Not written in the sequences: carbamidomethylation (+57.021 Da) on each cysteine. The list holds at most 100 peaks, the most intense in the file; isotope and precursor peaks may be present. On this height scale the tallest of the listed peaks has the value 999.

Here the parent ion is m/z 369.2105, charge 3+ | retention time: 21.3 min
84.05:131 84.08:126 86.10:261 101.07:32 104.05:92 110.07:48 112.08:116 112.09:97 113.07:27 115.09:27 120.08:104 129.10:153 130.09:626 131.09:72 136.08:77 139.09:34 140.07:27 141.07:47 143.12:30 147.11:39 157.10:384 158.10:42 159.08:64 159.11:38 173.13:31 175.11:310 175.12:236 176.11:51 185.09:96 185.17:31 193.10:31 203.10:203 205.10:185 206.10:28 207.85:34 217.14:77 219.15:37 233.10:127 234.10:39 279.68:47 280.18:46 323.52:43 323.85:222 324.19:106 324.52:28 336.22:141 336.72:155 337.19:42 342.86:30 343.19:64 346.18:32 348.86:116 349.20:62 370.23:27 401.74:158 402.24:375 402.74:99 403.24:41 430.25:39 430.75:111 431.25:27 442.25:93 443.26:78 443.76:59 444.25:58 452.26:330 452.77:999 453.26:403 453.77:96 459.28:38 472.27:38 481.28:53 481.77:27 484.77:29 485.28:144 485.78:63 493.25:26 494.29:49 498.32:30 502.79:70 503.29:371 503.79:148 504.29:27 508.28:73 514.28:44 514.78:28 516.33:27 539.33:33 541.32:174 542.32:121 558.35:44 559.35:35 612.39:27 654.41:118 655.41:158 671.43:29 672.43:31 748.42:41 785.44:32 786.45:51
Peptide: TTTMIVQRR
Chance of being right: 99%
Formula: C45H84N16O14S; Calculated mass: 1104.6074 Da; Error: +2.1 ppm; Matched intensity: 27%; Precursor neutral mass: 1104.610 Da; Order taken from the database: Q7-R8
Identified fragments: 84.05 (immonium Q-NH3), 86.10 (immonium L/I), 101.07 (immonium Q), 104.05 (immonium M), 112.09 (immonium R-NH3), 175.11 (a(2)+), 175.12 (y(1)+), 185.09 (b(2)-H2O+), 203.10 (b(2)+), 279.68 (y(4)++), 336.22 (y(5)++), 346.18 (internal TMI), 401.74 (y(6)++), 442.25 (y(3)-NH3+), 452.26 (y(7)++), 459.28 (y(3)+), 502.79 (y(8)++), 541.32 (y(4)-NH3+), 542.32 (y(4)-NH3+ isotope), 558.35 (y(4)+), 654.41 (y(5)-NH3+), 671.43 (y(5)+), 785.44 (y(6)-NH3+)

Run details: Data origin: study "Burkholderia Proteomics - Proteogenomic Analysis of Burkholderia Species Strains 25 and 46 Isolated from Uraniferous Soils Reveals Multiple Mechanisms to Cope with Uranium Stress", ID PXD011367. The origin of the sample is Burkholderia sp. H5.7(2011). Recorded for this sample: strain: SRS-46; genome: SAMN08567954; material: cells; treatment: uranyl nitrate; dose: 1000 µM uranium; time: 1 day; medium: 4 M medium with 0.04% yeast extract. The digest was prepared with trypsin. Measured on Q Exactive.